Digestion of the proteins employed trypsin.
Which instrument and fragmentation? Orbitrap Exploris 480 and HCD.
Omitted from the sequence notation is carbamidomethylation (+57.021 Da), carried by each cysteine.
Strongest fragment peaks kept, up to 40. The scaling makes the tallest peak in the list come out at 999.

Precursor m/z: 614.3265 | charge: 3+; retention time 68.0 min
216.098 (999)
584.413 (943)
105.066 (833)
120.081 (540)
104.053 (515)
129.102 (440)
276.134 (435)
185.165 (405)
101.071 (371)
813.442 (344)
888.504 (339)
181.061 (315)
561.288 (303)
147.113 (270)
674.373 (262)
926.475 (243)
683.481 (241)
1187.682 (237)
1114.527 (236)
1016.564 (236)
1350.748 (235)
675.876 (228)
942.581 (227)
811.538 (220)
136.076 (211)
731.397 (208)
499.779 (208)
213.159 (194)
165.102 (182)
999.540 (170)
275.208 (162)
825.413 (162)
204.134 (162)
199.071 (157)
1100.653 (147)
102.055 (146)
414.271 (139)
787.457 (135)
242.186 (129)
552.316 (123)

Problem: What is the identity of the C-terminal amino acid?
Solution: It is lysine (K).

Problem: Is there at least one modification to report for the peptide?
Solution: No, there is none to report.

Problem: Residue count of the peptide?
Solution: The peptide is 16 residues long.

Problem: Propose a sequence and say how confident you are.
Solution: SQFQYSSAMQVPVLKK - secure

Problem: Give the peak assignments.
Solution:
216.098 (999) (b2)
584.413 (943) (y5)
105.066 (833) (unknown)
120.081 (540) (imm F)
104.053 (515) (imm M)
129.102 (440) (y1-H2O)
276.134 (435) (internal QF)
185.165 (405) (internal VL-CO)
101.071 (371) (imm Q)
813.442 (344) (y14++)
888.504 (339) (unknown)
181.061 (315) (unknown)
561.288 (303) (unknown)
147.113 (270) (y1)
674.373 (262) (unknown)
926.475 (243) (unknown)
683.481 (241) (y6)
1187.682 (237) (y11)
1114.527 (236) (unknown)
1016.564 (236) (unknown)
1350.748 (235) (y12)
675.876 (228) (y12++)
942.581 (227) (y8)
811.538 (220) (y7)
136.076 (211) (imm Y)
731.397 (208) (y13-NH3++)
499.779 (208) (unknown)
213.159 (194) (internal VL)
165.102 (182) (unknown)
999.540 (170) (unknown)
275.208 (162) (y2)
825.413 (162) (unknown)
204.134 (162) (unknown)
199.071 (157) (b2-NH3)
1100.653 (147) (y10)
102.055 (146) (unknown)
414.271 (139) (unknown)
787.457 (135) (unknown)
242.186 (129) (internal LK)
552.316 (123) (unknown)

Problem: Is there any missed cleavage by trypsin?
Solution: 1 found, after K15.

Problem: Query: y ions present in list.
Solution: y1, y2, y5, y6, y7, y8, y10, y11, y12 and y14.